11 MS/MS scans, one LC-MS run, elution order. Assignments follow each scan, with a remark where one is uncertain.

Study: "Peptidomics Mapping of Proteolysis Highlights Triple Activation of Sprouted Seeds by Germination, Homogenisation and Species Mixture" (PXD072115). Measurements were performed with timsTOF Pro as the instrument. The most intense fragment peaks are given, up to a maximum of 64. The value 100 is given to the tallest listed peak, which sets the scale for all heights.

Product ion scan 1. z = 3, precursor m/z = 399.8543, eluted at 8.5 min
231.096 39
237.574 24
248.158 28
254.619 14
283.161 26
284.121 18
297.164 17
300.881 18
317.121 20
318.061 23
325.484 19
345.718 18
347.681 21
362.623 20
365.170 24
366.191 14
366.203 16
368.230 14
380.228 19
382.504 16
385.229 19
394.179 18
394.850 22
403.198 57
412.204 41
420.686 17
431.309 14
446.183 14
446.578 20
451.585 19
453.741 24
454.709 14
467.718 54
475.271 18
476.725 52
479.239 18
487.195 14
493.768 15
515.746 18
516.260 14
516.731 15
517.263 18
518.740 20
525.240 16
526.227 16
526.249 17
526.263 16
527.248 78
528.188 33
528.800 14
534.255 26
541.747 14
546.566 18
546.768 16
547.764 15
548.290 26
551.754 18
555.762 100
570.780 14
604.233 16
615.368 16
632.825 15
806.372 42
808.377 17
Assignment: SGTEEEYARR (near certain, 99%)
Modified residues: none
Cleavages seen: 6 of 9
Protein match: Late embryogenesis abundant protein At3g53040 (LOC101492177, A0A1S3E2A8)
Termini: one end was not made by the enzyme
Stretches of unproven order: Y7-R10
Identified fragments: 283.161 y4++, 347.681 y5++, 385.229 y3-NH3, 394.179 prec-NH3+++, 403.198 y6-H2O++, 412.204 y6++, 467.718 y7-H2O++, 476.725 y7++, 518.740 y8-NH3++, 527.248 y8++, 548.290 y4-NH3, 555.762 y9++, 806.372 y6-NH3

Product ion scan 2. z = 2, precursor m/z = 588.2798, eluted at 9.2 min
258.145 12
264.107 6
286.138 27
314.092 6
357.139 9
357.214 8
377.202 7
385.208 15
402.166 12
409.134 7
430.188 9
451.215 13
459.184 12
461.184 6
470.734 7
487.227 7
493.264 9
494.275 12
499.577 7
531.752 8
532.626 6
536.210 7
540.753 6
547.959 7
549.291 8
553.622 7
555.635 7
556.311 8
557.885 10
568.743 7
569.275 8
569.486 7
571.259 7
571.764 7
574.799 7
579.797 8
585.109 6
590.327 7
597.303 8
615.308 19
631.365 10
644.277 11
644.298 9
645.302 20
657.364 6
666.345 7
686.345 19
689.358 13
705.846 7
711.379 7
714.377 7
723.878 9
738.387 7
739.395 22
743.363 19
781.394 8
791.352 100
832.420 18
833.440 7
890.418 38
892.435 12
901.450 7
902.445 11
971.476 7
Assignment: DAVVGKSNEAGE (very likely, 90%)
Modified residues: none
Cleavages seen: 3 of 11
Protein match: Late embryogenesis abundant protein At3g53040 (LOC101492177, A0A1S3E2A8)
Termini: one end was not made by the enzyme
Stretches of unproven order: D1-V3, G5-A10, G11-E12
Identified fragments: 258.145 a3, 286.138 b3, 357.214 a4, 377.202 b8-H2O++, 385.208 b4, 791.352 y8, 890.418 y9, 971.476 b10

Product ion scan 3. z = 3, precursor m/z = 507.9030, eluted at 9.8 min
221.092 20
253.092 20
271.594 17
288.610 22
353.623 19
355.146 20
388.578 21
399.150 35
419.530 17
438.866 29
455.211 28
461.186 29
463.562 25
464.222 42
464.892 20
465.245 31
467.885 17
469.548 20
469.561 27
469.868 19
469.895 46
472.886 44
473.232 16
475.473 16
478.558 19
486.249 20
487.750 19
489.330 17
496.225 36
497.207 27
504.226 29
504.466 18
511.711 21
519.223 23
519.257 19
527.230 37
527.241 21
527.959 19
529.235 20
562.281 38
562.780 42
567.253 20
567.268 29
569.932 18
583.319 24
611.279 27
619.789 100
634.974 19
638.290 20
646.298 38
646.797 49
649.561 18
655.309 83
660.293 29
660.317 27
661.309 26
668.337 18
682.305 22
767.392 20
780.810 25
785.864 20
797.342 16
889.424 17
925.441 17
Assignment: DPADNSHTTTQVVH (very likely, 85%)
Modified residues: none
Cleavages seen: 5 of 13
Protein match: Late embryogenesis abundant protein At3g53040-like (LOC101494467, A0A1S2Y0W2)
Termini: one end was not made by the enzyme
Stretches of unproven order: N5-T9, T10-H14
Identified fragments: 399.150 b4, 461.186 b9-H2O++, 465.245 y4-NH3, 469.561 y13+++, 469.895 y13+++ isotope, 511.711 b10-H2O++, 562.281 y10++, 562.780 y10++ isotope, 583.319 y5, 611.279 y11-NH3++, 619.789 y11++, 646.298 y12-H2O++, 646.797 y12-NH3++, 655.309 y12++

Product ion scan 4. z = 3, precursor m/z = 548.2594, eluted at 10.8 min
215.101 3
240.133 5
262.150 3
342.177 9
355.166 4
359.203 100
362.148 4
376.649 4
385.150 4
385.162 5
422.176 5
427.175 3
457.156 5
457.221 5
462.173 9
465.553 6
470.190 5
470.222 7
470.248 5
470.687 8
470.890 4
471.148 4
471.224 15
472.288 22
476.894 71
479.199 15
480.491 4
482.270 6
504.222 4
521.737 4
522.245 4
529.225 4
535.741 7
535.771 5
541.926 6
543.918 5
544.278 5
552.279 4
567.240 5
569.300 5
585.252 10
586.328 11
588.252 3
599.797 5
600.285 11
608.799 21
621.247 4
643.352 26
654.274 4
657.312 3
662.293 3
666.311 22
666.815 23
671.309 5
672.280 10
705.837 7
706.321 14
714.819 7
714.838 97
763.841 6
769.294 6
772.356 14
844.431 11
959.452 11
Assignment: VDPDEKDSNGNLPSR (near certain, 99%)
Modified residues: none
Cleavages seen: 12 of 14
Termini: one end was not made by the enzyme
Stretches of unproven order: S8-N9, S14-R15
Identified fragments: 215.101 b2, 262.150 y2, 342.177 y3-NH3, 359.203 y3, 427.175 b4, 457.156 int. DPDE, 470.222 int. PDEK, 471.224 y9-H2O++, 472.288 y4, 476.894 y13+++, 529.225 b10++, 535.771 y10-NH3++, 544.278 y10++, 569.300 y5-NH3, 585.252 int. PDEKD, 586.328 y5, 599.797 y11-H2O++, 600.285 y11-NH3++, 608.799 y11++, 643.352 y6, 657.312 y12-H2O++, 666.311 y12++, 666.815 y12++ isotope, 672.280 int. PDEKDS, 705.837 y13-H2O++, 706.321 y13-NH3++, 714.838 y13++, 763.841 y14-NH3++, 772.356 y14++, 844.431 y8, 959.452 y9

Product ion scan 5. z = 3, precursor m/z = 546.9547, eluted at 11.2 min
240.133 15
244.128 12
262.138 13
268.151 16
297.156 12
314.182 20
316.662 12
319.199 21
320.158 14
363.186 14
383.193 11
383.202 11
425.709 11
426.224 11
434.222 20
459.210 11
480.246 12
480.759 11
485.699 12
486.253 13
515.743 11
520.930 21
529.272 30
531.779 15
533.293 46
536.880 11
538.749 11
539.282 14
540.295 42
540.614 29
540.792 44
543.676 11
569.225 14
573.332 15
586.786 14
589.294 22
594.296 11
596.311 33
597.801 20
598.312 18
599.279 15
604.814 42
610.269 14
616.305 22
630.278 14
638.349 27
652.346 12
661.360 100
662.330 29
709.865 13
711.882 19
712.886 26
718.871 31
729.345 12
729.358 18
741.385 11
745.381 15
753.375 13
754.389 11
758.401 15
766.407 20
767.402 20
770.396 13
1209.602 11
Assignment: NTTIEKGQQGYVATK as its M+1 isotope (near certain, 98%)
Modified residues: none
Cleavages seen: 8 of 14
Protein match: Seed biotin-containing protein SBP65 (LOC101504303, A0A1S2XET4)
Stretches of unproven order: N1-T2, K6-Q8, Y11-V12, A13-K15
Identified fragments: 314.182 int. KGQ, 319.199 y3, 320.158 int. GYV, 529.272 b10++, 531.779 y10-NH3++, 540.295 y10++, 540.614 prec-H2O+++, 540.792 y10++ isotope, 596.311 y11-NH3++, 604.814 y11++, 638.349 y6, 652.346 y12-H2O++, 661.360 y12++, 711.882 y13++, 766.407 y7

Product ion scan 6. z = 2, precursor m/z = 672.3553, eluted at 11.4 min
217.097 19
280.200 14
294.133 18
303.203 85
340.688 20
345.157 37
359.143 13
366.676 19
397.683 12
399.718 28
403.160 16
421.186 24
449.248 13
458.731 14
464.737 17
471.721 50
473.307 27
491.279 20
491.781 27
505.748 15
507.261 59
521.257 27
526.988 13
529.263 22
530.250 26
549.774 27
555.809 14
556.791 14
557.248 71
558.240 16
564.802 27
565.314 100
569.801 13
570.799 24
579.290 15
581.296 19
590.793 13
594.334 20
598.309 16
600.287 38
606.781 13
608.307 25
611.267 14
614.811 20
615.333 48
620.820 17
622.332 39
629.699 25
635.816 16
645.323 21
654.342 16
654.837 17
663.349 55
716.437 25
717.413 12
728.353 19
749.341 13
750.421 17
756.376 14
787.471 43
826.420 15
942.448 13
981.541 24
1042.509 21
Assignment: NTFGHAKDAVVGK (near certain, 99%)
Modified residues: none
Cleavages seen: 10 of 12
Protein match: Late embryogenesis abundant protein At3g53040 (LOC101492177, A0A1S3E2A8)
Termini: one end was not made by the enzyme
Stretches of unproven order: G4-H5, G12-K13
Identified fragments: 303.203 y3, 345.157 b3-H2O, 403.160 b4-NH3, 471.721 b9++, 473.307 y5, 491.279 y10++, 521.257 b10++, 555.809 y11-H2O++, 557.248 b5, 564.802 y11++, 570.799 b11++, 590.793 b12-NH3++, 611.267 b6-NH3, 615.333 y12++, 663.349 prec-H2O++, 716.437 y7, 756.376 b7, 787.471 y8, 942.448 b9, 981.541 y10

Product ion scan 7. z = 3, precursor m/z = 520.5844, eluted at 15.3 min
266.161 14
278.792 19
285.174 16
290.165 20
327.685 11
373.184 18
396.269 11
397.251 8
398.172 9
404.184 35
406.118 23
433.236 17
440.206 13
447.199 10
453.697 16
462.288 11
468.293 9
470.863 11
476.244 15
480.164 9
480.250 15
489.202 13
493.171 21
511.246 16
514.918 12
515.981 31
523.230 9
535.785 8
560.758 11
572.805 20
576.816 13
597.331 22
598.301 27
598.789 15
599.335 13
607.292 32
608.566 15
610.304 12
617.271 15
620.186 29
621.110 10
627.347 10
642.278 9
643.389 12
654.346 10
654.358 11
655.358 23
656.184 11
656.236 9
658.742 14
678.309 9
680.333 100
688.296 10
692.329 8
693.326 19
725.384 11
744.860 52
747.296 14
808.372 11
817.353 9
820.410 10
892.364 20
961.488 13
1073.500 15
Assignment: AEDTRDFAGEAIHK (near certain, 99%)
Modified residues: none
Cleavages seen: 8 of 13
Protein match: Embryonic protein DC-8-like (LOC101509550, A0A1S2YPX2)
Termini: one end was not made by the enzyme
Stretches of unproven order: D3-D6, I12-K14
Identified fragments: 266.161 y2-H2O, 290.165 y5-H2O++, 327.685 y6++, 373.184 int. DTR, 397.251 y3, 453.697 b8++, 468.293 y4, 514.918 prec-NH3+++, 597.331 y5, 654.358 y6, 680.333 y12++, 688.296 b6, 725.384 y7, 744.860 y13++, 817.353 b7-H2O

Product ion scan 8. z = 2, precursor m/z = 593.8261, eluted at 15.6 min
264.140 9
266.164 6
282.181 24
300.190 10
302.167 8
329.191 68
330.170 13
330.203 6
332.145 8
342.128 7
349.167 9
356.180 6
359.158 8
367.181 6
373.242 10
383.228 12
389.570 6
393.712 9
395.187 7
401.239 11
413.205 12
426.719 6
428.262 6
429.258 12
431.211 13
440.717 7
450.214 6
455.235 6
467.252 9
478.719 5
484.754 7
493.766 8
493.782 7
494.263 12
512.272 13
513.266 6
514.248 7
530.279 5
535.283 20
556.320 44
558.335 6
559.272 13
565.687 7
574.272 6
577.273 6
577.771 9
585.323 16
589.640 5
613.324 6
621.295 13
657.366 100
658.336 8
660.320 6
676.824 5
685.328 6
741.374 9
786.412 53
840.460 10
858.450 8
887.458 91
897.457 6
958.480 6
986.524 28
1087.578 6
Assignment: VTVTETQVPGR (near certain, 99%)
Modified residues: none
Cleavages seen: 8 of 10
Protein match: Late embryogenesis abundant protein D-34-like (LOC101515330, A0A1S2XYX3)
Termini: one end was not made by the enzyme
Stretches of unproven order: P9-R11
Identified fragments: 282.181 b3-H2O, 300.190 b3, 329.191 y3, 332.145 int. TET, 359.158 int. ETQ, 373.242 a4, 383.228 b4-H2O, 393.712 y7++, 401.239 b4, 428.262 y4, 431.211 int. TVTE, 484.754 y9-H2O++, 493.766 y9++, 512.272 b5-H2O, 530.279 b5, 535.283 y10-H2O++, 556.320 y5, 613.324 b6-H2O, 657.366 y6, 741.374 b7-H2O, 786.412 y7, 858.450 b8, 887.458 y8, 986.524 y9, 1087.578 y10

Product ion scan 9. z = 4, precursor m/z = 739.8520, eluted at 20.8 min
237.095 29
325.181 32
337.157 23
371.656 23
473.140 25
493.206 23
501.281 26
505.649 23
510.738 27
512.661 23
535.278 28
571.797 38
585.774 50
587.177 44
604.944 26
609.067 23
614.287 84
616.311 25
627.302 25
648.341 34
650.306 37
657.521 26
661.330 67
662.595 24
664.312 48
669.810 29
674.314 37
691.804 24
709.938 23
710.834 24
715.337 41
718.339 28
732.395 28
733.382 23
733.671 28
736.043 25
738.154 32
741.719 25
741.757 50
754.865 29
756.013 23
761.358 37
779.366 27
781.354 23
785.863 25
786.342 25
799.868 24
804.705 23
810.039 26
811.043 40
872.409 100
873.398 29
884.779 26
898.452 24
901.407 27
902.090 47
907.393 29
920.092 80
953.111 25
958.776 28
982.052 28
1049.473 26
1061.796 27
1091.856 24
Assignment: VVGSWFGKPGENQTNQGSGEVHQTAGER (very likely, 90%)
Modified residues: none
Cleavages seen: 8 of 27
Protein match: LIM domain-containing protein A-like isoform X1 (LOC101511316, A0A1S2Z626)
Termini: one end was not made by the enzyme
Stretches of unproven order: G3-W5, F6-E11, N12-Q13, T14-Q16, S18-H22, Q23-R28
Identified fragments: 325.181 b4-H2O, 585.774 y11++, 604.944 y17+++, 614.287 y12++, 661.330 y6, 669.810 y13-NH3++, 781.354 y7-NH3, 785.863 y15++, 810.039 y23+++, 920.092 y26+++, 953.111 y27+++

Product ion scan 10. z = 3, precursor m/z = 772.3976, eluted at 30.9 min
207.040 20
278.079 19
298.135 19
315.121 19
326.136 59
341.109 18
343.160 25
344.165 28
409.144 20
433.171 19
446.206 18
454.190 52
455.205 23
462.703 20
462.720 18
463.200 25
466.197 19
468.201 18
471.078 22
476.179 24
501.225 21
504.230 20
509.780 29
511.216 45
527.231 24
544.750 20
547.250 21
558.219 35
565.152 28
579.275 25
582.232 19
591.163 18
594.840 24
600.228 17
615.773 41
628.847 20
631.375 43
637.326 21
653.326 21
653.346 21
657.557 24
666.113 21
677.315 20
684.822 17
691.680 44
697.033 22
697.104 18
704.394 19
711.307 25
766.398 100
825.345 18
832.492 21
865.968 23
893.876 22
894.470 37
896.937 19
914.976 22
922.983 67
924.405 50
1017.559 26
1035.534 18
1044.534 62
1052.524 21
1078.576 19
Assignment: QVDQGGGSNVVSGIGETVGKLGEK (very likely, 90%)
Modified residues: none
Cleavages seen: 7 of 23
Protein match: Seed biotin-containing protein SBP65 (LOC101504303, A0A1S2XET4)
Termini: one end was not made by the enzyme
Stretches of unproven order: Q1-V2, G7-I14, G15-V18, G19-K24
Identified fragments: 326.136 b3-NH3, 343.160 b3, 454.190 b4-NH3, 511.216 b5-NH3, 628.847 y13-H2O++, 631.375 y6, 711.307 b8-H2O, 766.398 prec-H2O+++, 825.345 b9-H2O, 865.968 y18++, 894.470 y19++, 922.983 y20++, 924.405 b10-H2O, 1017.559 y10, 1035.534 y22-H2O++, 1044.534 y22++

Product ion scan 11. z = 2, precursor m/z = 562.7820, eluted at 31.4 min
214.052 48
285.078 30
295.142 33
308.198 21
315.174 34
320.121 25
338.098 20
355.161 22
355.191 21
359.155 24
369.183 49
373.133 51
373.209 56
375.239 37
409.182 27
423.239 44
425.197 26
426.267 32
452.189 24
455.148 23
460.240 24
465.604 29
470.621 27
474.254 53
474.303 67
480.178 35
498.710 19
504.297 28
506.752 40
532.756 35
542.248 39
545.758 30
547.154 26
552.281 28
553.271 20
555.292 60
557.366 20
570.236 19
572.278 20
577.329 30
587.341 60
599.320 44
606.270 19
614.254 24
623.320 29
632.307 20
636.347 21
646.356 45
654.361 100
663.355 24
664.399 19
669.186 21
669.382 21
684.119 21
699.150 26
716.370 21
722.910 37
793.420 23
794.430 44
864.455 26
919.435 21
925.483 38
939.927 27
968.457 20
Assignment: NFFEITPEK (likely, 75%)
Identified fragments: 355.191 y3-H2O, 373.209 y3, 409.182 b3, 474.254 y4, 587.341 y5, 716.370 y6